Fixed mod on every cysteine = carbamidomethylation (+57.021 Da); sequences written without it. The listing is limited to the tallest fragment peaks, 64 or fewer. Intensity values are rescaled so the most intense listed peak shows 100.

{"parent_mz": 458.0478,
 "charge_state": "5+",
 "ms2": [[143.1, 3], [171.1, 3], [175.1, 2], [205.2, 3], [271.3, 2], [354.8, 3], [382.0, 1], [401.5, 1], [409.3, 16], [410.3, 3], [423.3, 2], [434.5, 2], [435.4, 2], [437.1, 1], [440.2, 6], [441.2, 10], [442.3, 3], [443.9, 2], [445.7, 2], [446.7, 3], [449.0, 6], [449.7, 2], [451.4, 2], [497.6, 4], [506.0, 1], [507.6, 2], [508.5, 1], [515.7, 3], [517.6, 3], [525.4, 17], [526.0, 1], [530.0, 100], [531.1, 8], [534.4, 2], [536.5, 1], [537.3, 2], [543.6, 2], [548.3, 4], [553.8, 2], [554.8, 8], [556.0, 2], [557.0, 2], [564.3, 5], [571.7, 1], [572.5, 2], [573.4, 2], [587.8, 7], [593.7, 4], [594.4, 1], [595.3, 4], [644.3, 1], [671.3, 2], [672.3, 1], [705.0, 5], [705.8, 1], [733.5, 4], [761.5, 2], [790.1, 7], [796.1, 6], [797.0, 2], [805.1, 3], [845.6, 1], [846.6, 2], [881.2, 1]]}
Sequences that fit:
  AVEDQLHHHIIDGIISVPHR 0.99
Mods: none
Mass error: -0.1 ppm
Matched intensity: 21%
Cleavages seen: 6 of 19
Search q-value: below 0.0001
Observed mass: 2285.203 Da
Stretches of unproven order: A1-V2, E3-I10, I11-I14, S16-V17, P18-H19
Fragment ions: 143.1 = a2+, 171.1 = b2+, 175.1 = y1+, 205.2 = y3++, 354.8 = y6++, 409.3 = y3+, 410.3 = y3+ iso1, 525.4 = b5-H2O+ or b9-H2O++, 553.8 = y10++, 595.3 = y5+, 790.1 = b14++, 846.6 = b15++

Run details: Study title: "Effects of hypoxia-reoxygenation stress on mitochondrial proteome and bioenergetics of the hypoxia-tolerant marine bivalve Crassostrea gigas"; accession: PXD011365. Species: Magallana gigas. The protease used was trypsin. The fragment scans are low resolution (about ±0.5 m/z).